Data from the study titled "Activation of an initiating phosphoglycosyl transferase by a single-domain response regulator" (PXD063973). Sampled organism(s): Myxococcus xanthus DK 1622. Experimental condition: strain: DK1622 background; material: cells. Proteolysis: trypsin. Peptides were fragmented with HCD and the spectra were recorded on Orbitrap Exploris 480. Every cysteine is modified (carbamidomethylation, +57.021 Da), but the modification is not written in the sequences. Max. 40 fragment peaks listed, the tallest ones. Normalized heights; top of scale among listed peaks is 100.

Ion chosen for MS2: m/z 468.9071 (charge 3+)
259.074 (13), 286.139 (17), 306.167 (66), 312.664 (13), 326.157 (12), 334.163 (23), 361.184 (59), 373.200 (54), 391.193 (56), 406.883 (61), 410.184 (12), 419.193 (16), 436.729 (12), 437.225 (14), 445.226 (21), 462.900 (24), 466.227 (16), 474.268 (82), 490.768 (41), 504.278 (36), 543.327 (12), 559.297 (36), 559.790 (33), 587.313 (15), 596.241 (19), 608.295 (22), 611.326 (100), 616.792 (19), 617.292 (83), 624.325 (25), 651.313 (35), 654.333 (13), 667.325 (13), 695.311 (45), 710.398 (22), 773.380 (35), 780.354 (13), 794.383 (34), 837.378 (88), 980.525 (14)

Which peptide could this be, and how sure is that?
ADTHGNVVHLGER - fairly confident, 90%

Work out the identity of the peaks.
y5(2+)	306.167
y3	361.184
y10(3+)	373.200
y11(3+)	406.883
y12(3+)	445.226
precursor-H2O(3+)	462.900
b9(2+)	466.227
y4	474.268
y9(2+)	490.768
y10(2+)	559.297
b6	596.241
y5	611.326
b7	695.311
y6	710.398
b8	794.383
y9	980.525